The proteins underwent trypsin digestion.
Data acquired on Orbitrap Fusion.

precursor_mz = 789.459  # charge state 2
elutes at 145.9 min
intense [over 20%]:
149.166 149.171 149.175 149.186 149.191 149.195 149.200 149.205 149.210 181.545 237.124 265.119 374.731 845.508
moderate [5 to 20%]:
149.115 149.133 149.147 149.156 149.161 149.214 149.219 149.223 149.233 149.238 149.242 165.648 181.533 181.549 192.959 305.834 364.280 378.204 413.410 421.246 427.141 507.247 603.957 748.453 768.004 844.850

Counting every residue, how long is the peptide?
The peptide has 11 residues.

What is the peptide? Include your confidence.
- TYIELLPPAEK(+304.21) | 99%

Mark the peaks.
845.51 y5+, 265.12 b2+, 237.12 a2+, 748.45 y4+, 378.20 b3+, 507.25 b4+

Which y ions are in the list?
y4 and y5.

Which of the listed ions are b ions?
b2, b3 and b4.